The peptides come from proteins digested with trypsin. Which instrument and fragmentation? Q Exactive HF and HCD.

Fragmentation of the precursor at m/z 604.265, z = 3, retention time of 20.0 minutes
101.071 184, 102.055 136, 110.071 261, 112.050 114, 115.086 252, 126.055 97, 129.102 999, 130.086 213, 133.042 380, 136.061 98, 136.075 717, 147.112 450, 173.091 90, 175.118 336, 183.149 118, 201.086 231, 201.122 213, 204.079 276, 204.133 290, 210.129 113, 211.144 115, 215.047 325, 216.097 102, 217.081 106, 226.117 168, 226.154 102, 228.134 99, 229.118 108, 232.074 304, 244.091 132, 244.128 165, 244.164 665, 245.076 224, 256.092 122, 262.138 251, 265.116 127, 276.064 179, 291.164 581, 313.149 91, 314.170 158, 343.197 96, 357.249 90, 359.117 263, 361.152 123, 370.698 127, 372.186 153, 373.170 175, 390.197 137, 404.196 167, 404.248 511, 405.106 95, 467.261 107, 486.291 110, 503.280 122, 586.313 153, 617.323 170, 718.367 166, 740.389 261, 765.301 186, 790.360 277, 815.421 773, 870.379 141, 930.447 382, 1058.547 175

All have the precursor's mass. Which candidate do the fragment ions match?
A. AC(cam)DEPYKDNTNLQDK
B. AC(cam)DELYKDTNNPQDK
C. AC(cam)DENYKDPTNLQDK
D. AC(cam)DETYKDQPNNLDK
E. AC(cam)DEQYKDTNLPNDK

Best fit: C
In terms of matched b and y ions, the counts are 9 for A, 7 for B, 12 for C, 5 for D and 6 for E.

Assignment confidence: 99%
Explained peaks: 101.07 Q immonium | 102.06 E immonium | 129.10 y1-H2O | 130.09 y1-NH3 | 133.04 C(cam) immonium | 136.08 Y immonium | 147.11 y1 | 204.08 a2 | 232.07 b2 | 244.13 y2-H2O | 262.14 y2 | 313.15 internal-PTN | 359.12 internal-DEN | 372.19 y3-H2O | 373.17 y3-NH3 | 390.20 y3 | 405.11 internal-C(cam)DE | 503.28 y4 | 617.32 y5 | 718.37 y6 | 790.36 y13++ | 815.42 y7 | 870.38 y14++ | 930.45 y8 | 1058.55 y9